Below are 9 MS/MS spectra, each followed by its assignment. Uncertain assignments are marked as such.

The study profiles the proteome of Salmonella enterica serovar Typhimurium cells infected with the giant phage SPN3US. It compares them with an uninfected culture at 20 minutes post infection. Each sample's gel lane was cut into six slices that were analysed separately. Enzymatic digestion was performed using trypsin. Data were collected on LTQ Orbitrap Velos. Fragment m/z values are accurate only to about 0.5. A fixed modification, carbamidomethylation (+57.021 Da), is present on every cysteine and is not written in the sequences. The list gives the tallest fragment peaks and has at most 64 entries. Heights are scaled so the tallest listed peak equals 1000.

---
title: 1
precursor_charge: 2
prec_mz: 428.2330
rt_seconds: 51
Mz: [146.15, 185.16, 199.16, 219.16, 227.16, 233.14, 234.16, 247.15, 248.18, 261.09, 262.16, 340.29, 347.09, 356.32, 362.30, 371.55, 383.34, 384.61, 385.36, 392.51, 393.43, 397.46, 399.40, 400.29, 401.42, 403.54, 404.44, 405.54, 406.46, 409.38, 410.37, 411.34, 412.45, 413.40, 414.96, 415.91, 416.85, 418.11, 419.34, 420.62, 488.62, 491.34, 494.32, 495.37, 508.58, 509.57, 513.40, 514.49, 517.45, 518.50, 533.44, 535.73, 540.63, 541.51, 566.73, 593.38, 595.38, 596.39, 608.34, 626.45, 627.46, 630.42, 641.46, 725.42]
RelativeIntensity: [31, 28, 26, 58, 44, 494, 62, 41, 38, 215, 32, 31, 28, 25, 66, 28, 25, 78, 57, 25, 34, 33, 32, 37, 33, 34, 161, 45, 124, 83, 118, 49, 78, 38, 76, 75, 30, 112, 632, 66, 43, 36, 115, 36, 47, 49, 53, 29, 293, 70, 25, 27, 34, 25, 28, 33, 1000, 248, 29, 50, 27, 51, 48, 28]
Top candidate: [+26.0157]-SFTFVTK, 0.80
Assignments: 233.14 is a(2) | 261.09 is b(2) | 362.30 is b(3) | 419.34 is parent-H2O^2+ | 491.34 is b(4)-H2O | 494.32 is y(4) | 495.37 is y(4) iso1 | 595.38 is y(5) | 596.39 is y(5) iso1 | 608.34 is b(5) | 725.42 is y(6)-NH3

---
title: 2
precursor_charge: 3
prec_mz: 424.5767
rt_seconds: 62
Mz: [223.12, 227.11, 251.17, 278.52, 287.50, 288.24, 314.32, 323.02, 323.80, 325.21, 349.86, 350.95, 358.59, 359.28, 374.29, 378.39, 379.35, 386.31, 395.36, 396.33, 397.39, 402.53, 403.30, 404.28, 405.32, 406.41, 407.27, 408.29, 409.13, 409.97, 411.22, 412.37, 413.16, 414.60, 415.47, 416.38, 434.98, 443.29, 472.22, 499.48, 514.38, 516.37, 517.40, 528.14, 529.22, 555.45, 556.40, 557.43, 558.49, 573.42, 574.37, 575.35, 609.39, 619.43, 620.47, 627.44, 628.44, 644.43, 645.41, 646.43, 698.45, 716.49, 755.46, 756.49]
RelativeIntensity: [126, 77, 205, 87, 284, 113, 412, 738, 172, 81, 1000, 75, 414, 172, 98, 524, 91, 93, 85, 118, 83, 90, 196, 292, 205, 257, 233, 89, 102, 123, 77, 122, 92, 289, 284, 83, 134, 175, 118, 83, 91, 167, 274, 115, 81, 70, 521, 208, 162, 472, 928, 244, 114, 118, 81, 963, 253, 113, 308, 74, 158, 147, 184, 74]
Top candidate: LTDILAAGLQQ[+0.9840]K, 0.65; LTDILAAGLQ[+0.9840]QK, 0.35
Localization is not certain.
Assignments (first sequence): 314.32 is b(6)^2+ | 323.02 is y(6)^2+ | 349.86 is b(7)^2+ | 358.59 is y(7)^2+ | 378.39 is b(8)^2+ | 404.28 is y(3) | 434.98 is b(9)^2+ | 443.29 is b(4) | 517.40 is y(4) | 556.40 is b(5) | 557.43 is b(5) iso1 | 574.37 is y(5) | 575.35 is y(5) iso1 | 627.44 is b(6) | 628.44 is b(6) iso1 | 645.41 is y(6) | 646.43 is y(6) iso1 | 698.45 is b(7) | 716.49 is y(7) | 755.46 is b(8) | 756.49 is b(8) iso1

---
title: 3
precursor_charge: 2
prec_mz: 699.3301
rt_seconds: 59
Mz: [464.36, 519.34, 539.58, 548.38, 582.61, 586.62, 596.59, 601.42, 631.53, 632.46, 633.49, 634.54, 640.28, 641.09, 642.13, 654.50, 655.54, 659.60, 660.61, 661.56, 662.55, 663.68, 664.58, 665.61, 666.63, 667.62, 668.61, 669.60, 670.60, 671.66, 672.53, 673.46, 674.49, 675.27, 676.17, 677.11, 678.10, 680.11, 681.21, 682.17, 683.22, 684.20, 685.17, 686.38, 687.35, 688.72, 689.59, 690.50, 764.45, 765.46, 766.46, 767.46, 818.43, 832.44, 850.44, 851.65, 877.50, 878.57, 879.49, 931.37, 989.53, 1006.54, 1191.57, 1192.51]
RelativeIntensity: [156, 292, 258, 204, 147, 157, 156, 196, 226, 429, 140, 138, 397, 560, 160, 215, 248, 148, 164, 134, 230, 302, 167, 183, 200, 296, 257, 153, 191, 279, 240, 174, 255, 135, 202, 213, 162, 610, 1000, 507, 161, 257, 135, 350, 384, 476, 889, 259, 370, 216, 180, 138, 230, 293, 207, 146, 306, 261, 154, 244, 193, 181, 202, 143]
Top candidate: AYAEIW[+31.9898]LDQEK, 0.30
Assignments: 519.34 is y(4) | 548.38 is b(5) | 632.46 is y(5) | 633.49 is y(5) iso1 | 663.68 is y(10)^2+ | 850.44 is y(6)

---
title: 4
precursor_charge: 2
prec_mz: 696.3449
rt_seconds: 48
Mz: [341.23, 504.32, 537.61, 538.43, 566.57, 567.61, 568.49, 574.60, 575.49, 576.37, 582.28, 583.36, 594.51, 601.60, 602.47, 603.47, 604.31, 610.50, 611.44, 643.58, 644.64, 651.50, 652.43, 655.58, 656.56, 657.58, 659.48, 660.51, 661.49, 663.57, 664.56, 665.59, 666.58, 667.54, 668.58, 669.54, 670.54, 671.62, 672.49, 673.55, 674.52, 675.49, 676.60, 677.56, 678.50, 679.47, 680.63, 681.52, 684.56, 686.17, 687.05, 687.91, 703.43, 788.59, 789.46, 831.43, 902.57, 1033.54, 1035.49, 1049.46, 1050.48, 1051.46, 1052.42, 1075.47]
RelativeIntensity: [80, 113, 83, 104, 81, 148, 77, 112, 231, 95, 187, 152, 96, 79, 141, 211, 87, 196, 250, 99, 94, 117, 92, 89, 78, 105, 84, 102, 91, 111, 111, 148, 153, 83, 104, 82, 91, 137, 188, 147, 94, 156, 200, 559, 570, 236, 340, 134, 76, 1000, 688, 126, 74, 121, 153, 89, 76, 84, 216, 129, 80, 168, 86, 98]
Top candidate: AVAVGM[+31.9898]QQADTLR, 0.90
Elemental formula: C56H98N18O21S
Assignments: 341.23 is b(4) | 504.32 is y(4) | 575.49 is y(5) | 576.37 is y(5) iso1 | 611.44 is y(11)^2+ | 703.43 is y(6) | 831.43 is y(7) | 1051.46 is y(9) | 1052.42 is y(9) iso1

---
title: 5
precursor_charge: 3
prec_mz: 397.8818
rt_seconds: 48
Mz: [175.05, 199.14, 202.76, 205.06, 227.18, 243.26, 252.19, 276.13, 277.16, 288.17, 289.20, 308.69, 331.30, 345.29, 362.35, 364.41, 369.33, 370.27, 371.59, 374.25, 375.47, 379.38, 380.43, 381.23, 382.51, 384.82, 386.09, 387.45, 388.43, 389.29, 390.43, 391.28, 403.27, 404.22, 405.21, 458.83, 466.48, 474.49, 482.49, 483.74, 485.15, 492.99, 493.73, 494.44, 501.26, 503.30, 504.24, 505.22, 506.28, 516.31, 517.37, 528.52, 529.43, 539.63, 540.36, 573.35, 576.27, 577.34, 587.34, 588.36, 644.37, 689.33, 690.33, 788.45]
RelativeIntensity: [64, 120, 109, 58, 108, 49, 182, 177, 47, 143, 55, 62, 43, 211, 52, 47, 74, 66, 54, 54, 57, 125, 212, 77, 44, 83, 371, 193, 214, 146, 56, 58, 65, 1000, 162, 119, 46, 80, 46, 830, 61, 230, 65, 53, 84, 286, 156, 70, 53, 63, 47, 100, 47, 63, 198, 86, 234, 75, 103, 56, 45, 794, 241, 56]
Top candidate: [+42.0106]-KFEELVQTR, 0.35
Assignments: 175.05 is y(1) | 202.76 is y(3)^2+ | 252.19 is y(4)^2+ | 276.13 is y(2) | 308.69 is y(5)^2+ | 345.29 is b(5)^2+ | 404.22 is y(3) | 405.21 is y(3) iso1 | 458.83 is b(7)^2+ | 503.30 is y(4) | 576.27 is b(4) | 577.34 is b(4) iso1 | 689.33 is b(5) | 690.33 is b(5) iso1 | 788.45 is b(6)

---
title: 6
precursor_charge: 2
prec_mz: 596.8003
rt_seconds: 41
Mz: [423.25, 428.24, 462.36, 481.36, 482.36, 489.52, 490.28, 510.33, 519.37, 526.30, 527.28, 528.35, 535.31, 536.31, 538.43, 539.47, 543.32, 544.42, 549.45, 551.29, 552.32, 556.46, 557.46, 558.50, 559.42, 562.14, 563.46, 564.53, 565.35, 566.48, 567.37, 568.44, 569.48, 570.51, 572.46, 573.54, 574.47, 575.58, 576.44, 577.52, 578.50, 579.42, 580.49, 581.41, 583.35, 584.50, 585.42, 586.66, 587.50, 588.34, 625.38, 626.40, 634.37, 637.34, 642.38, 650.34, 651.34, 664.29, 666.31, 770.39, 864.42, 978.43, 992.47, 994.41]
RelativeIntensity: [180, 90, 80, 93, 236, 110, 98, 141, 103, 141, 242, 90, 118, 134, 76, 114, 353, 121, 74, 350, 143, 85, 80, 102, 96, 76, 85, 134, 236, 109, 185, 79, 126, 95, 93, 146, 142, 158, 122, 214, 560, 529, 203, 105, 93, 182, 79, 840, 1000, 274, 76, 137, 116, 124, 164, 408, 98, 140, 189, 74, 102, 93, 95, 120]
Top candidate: VVDNVVQTM[+31.9898]R, 0.35
Assignments: 428.24 is b(4) | 510.33 is b(5)-NH3 | 527.28 is b(5) | 528.35 is b(5) iso1 | 538.43 is y(9)-H2O^2+ | 567.37 is y(4) | 568.44 is y(4) iso1 | 587.50 is parent-H2O^2+ | 626.40 is b(6) | 666.31 is y(5) | 994.41 is y(8)

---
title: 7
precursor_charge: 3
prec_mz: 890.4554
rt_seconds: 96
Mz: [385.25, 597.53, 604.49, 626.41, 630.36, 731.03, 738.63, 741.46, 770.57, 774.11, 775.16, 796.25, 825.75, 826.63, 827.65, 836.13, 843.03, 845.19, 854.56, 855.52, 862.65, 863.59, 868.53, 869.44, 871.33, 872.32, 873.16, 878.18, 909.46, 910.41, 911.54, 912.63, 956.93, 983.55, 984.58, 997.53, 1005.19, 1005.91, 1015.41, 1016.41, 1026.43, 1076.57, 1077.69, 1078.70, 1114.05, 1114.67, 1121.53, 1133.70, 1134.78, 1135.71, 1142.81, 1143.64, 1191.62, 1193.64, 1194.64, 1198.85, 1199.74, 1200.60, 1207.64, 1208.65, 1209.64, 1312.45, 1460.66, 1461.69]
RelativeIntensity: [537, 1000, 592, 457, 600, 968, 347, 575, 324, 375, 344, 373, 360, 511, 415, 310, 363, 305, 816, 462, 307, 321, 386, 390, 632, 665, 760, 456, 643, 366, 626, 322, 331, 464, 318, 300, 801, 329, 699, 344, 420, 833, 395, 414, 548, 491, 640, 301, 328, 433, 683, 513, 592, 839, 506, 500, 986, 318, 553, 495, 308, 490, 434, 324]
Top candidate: AQCLAHDLPDP[+15.9949]LEPLEIDGALLPR, 0.20; AQCLAHDLPDPLEP[+15.9949]LEIDGALLPR, 0.15
Localization is not certain.
Assignments (first sequence): 385.25 is y(3) | 626.41 is y(6) | 741.46 is y(7) | 854.56 is y(8) | 855.52 is y(8) iso1 | 909.46 is b(8) | 910.41 is b(8) iso1 | 983.55 is y(9) | 984.58 is y(9) iso1 | 1121.53 is b(10) | 1193.64 is y(11) | 1194.64 is y(11) iso1 | 1199.74 is b(22)^2+

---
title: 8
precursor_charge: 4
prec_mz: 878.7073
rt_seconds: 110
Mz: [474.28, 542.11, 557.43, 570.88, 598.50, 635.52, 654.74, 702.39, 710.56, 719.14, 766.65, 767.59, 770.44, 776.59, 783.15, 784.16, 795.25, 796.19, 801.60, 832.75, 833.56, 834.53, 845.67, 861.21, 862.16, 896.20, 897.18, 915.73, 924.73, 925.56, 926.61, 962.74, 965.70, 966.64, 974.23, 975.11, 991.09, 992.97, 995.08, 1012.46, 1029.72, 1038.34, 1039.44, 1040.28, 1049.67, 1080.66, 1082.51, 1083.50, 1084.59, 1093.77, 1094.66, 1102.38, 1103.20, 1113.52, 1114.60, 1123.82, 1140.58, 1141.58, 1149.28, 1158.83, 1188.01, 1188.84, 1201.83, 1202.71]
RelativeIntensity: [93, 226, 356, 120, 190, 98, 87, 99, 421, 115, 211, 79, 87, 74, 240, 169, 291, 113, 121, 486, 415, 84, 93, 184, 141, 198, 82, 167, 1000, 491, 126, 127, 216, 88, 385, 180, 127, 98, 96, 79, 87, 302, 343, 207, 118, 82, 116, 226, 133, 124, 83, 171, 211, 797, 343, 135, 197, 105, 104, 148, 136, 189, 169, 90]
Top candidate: ALDHQDVFGVLLQQVGTTGEIHDYSALITELK selected as M+1, 0.80
Assignments: 598.50 is b(11)^2+ | 719.14 is b(13)^2+ | 770.44 is y(7)-NH3 | 783.15 is b(14)^2+ | 832.75 is b(15)^2+ | 845.67 is y(15)^2+ | 861.21 is b(16)^2+ | 896.20 is y(16)^2+ | 924.73 is y(17)^2+ | 974.23 is y(18)^2+ | 1038.34 is y(19)^2+ | 1082.51 is b(10) | 1158.83 is y(21)^2+

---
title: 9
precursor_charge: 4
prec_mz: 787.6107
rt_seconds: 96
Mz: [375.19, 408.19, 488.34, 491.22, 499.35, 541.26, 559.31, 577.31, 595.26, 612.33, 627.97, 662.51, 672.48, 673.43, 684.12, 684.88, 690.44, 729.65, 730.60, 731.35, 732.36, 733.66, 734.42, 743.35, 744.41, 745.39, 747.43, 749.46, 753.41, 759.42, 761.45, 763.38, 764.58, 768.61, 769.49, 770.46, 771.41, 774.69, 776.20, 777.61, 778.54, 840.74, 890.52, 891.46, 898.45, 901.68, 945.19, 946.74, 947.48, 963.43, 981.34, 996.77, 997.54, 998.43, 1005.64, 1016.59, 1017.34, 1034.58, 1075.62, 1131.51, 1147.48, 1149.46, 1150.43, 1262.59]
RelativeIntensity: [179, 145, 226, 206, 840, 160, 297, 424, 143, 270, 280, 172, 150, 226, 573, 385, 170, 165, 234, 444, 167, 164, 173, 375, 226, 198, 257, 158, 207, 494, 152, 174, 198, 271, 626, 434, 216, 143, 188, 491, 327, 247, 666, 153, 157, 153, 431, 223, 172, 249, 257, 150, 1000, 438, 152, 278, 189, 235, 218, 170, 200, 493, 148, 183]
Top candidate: LPMNFQPYDSDADWVITGVPFDM[+15.9949]ATSGR selected as M+1, 0.85
Elemental formula: C140H204N34O45S2
Assignments: 491.22 is y(5) | 499.35 is y(9)^2+ | 577.31 is y(11)^2+ | 627.97 is y(12)^2+ | 731.35 is b(6) | 732.36 is b(6) iso1 | 753.41 is y(7) | 840.74 is b(14)^2+ | 890.52 is b(15)^2+ | 997.54 is y(9) or b(17)^2+ | 1075.62 is b(19)^2+